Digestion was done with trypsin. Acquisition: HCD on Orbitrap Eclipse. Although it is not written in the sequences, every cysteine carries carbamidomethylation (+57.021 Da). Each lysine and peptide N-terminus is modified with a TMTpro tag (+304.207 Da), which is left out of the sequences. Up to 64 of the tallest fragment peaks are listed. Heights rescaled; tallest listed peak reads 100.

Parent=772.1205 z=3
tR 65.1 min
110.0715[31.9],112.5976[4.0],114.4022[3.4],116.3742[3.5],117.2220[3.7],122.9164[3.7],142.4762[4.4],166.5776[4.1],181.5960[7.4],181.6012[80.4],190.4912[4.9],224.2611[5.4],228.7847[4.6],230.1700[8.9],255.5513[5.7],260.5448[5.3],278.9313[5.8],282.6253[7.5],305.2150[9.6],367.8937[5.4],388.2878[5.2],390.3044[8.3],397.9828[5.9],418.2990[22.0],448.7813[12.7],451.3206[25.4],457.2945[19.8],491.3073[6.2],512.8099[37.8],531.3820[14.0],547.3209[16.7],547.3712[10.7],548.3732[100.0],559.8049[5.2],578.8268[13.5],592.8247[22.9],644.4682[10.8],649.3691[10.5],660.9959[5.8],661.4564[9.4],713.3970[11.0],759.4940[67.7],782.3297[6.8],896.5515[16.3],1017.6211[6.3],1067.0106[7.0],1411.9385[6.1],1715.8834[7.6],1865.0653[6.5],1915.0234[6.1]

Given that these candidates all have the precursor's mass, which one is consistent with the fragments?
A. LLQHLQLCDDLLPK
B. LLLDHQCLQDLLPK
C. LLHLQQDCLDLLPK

B

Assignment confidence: 99%
Marked peaks:
ion	m/z
immonium H	110.0715
cleaved tag	305.2150
a1	390.3044
b1	418.2990
b5(2+)	448.7813
y1	451.3206
b6(2+)	512.8099
b2	531.3820
y2	548.3732
b7(2+)	592.8247
b3	644.4682
b8(2+)	649.3691
y3	661.4564
b9(2+)	713.3970
b4	759.4940
b5	896.5515
y6	1017.6211